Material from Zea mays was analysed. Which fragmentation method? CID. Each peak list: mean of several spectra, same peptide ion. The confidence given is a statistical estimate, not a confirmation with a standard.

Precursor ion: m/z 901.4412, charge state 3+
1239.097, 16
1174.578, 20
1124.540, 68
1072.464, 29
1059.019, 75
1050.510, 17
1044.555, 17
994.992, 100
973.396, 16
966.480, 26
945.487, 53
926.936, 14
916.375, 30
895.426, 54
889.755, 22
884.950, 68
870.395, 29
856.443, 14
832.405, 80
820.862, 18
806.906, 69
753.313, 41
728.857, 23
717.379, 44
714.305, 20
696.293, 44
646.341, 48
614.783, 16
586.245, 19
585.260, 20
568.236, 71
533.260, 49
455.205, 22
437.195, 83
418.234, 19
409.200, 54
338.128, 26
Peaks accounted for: 418.23 = y4, 533.26 = y5, 646.34 = y6, 717.38 = y7, 832.41 = y8, 945.49 = y9, 1044.56 = y10, 728.86 = y14^2, 806.91 = y15^2, 856.44 = y16^2, 884.95 = y17^2, 966.48 = y18^2, 994.99 = y19^2, 1059.02 = y20^2, 1124.54 = y21^2, 455.21 = b4, 586.25 = b5, 714.31 = b6, 1050.51 = y20-17^2, 338.13 = b3-18, 437.20 = b4-18, 568.24 = b5-18, 696.29 = b6-18, 753.31 = b7-18, 916.38 = b8-18, 973.40 = b9-18, 1072.46 = b10-18, 614.78 = b11-18^2, 820.86 = b15-18^2, 870.40 = b16-18^2, 926.94 = b17-18^2, 895.43 = prec-18^3, 585.26 = int(PEVMQ)
Peptide matches:
- EPEVMQGYGVRPDAEVLDAIDTAAR, 99%
Modified residues: none
Molecular formula: C115H184N32O41S
Matched intensity: 92%